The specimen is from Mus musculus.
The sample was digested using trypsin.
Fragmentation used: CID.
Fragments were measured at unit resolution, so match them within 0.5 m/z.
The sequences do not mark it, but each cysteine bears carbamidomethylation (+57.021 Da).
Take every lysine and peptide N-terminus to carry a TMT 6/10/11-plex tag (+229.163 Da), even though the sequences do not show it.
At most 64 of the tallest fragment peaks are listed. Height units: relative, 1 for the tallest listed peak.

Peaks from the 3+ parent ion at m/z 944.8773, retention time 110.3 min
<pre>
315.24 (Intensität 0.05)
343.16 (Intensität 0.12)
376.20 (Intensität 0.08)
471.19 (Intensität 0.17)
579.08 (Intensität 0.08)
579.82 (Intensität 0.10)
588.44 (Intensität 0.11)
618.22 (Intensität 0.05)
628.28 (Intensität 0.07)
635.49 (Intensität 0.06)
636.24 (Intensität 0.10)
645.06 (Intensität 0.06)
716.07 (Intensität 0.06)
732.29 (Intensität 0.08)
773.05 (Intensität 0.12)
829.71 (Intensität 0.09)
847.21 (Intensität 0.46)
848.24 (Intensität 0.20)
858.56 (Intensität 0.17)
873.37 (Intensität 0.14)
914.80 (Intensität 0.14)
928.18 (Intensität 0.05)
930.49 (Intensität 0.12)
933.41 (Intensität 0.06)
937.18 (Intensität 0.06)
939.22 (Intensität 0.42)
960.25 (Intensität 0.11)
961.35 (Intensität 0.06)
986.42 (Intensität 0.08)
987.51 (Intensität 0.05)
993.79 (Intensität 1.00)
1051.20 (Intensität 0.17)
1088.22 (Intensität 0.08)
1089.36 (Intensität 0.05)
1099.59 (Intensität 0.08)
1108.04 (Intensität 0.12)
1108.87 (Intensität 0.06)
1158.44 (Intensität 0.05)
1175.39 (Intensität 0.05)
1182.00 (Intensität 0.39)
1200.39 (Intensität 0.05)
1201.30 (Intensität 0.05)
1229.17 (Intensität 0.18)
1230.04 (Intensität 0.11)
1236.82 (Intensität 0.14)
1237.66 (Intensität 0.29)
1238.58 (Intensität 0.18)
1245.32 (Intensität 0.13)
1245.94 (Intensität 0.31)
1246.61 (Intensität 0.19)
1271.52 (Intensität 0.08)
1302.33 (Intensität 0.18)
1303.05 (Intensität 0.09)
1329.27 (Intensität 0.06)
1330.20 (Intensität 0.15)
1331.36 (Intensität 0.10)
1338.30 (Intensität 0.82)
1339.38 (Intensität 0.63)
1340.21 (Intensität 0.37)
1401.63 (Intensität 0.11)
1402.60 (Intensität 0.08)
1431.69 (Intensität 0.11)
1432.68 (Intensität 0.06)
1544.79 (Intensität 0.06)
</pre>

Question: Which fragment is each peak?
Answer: 315.24: a1 | 343.16: b1 | 376.20: y1 | 471.19: b2 | 588.44: b8++ | 618.22: b3 | 628.28: y3-NH3 | 732.29: b4 | 773.05: y11++ | 829.71: y12++ | 847.21: b5 | 848.24: b5 isotope | 858.56: y5 | 873.37: y13++ | 928.18: y14-H2O++ | 937.18: y14++ | 939.22: p-H2O+++ | 960.25: b6 | 961.35: b6 isotope | 986.42: y6 | 987.51: y6 isotope | 993.79: y15++ | 1051.20: y16++ | 1099.59: y7 | 1108.04: y17++ | 1158.44: b8-NH3 | 1175.39: b8 | 1182.00: y18++ | 1229.17: b19++ | 1236.82: y19-H2O++ | 1245.94: y19++ | 1401.63: b10 | 1402.60: b10 isotope | 1431.69: y10 | 1432.68: y10 isotope | 1544.79: y11

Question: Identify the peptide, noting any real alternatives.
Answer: IQFNDLQSLLCATLQNVLRK
How sure: very strong, 99%

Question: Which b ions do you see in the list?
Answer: b1, b2, b3, b4, b5, b6, b8, b10 and b19.

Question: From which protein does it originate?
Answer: Importin subunit beta-1 (Kpnb1, P70168), residues 575 to 594.

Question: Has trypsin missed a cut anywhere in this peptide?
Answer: 1, C-terminal to R19.